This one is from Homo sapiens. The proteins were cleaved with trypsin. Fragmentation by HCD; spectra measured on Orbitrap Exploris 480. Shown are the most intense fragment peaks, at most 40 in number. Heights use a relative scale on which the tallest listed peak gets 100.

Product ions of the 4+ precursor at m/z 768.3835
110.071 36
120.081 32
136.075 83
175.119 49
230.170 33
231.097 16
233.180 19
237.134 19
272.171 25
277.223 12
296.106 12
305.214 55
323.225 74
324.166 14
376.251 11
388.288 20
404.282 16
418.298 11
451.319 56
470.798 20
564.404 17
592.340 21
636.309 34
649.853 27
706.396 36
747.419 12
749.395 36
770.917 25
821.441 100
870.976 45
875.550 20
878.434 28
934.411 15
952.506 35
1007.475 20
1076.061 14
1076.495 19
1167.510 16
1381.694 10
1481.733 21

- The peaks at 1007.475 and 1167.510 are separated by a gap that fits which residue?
  Gap 160.035: cysteine (C) with carbamidomethylation, residue mass 160.031.

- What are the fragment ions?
  y1 +R at 175.119 | y5²⁺ at 470.798 | y7²⁺ +QD at 592.340 | y8²⁺ +D at 649.853 | y9²⁺ +I at 706.396 | y10²⁺ +E at 770.917 | y11²⁺ +T at 821.441 | y12²⁺ +V at 870.976 | y13²⁺ +Y at 952.506 | b2 +VH at 237.134 | b3 +S at 324.166 | b7 at 636.309 | b8 +L at 749.395 | b9 +E at 878.434 | b10 +E at 1007.475 | b11 +C(+57.02) at 1167.510 | int. TE at 231.097 | Imm-H at 110.071 | Imm-Y at 136.075 | whole tag at 305.214

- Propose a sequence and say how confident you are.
  - VHSPSGALEEC(+57.02)YVTEIDQDK(+304.21)YAVR, 0.99

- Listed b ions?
  b2, b3, b7, b8, b9, b10 and b11.

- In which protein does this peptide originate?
  Filamin-A (FLNA, P21333), residues 2368 to 2391.

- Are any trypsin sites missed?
  Yes, 1; the enzyme did not cut after K20.